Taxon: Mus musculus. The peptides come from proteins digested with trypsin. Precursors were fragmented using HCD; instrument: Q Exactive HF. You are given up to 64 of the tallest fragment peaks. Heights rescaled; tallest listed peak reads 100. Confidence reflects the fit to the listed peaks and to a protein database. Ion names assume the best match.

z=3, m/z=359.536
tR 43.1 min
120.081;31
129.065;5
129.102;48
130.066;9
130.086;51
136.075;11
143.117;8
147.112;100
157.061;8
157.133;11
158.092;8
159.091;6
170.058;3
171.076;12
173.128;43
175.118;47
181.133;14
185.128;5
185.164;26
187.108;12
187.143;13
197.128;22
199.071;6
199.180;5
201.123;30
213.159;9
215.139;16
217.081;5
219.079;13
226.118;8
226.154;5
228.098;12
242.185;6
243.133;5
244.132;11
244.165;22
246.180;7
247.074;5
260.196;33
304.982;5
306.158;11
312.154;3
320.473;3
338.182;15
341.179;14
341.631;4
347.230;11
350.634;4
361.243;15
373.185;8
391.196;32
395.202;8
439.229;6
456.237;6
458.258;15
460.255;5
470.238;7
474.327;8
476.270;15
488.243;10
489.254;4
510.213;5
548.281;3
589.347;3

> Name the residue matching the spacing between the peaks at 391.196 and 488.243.
gap=97.047; residue=proline (P); residue mass=97.053

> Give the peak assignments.
y1	147.112
y1-NH3	130.086
y1-H2O	129.102
y2	260.196
b3	391.196
imm F	120.081
y4	476.270
y4-H2O	458.258
y3	347.230
b2	244.132
b4	488.243
b3-H2O	373.185
b2-H2O	226.118
b4-H2O	470.238
y2-H2O	242.185
a4	460.255
y5	589.347

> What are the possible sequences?
KDFPLESIK
P(correct): 0.99

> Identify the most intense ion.
m/z: 147.112 | Ion: y1 | Description: the last residue (K), charge 1+